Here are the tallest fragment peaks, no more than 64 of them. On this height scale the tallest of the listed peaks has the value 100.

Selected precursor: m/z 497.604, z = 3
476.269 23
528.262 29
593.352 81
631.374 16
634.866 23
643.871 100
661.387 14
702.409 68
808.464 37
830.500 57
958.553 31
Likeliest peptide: GM[Oxidation]TGAVQKAEEILK (prob. 0.90)
Modifications: oxidation on M2
Formula: C63H111N17O22S
Calculated mass: 1489.7810 Da
Explained intensity: 83%
Cleavages seen: 6 of 13
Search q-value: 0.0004
Measured neutral mass: 1489.790 Da
Peak labels: 476.269: p-CH4SO³⁺, 593.352: y11²⁺, 631.374: y5, 634.866: y12-H2O²⁺, 643.871: y12²⁺, 702.409: y6, 830.500: y7, 958.553: y8

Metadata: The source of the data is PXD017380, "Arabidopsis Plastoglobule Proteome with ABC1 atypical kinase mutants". The analysed material came from Arabidopsis thaliana. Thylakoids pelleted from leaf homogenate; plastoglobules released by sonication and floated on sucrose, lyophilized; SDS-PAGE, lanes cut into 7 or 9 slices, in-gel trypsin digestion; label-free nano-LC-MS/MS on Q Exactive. The sample: strain: Col-0; time: 2.5 weeks growth; medium: soil, 16 hour photoperiod. The sample was digested using trypsin. The experiment used Q Exactive as its mass spectrometer.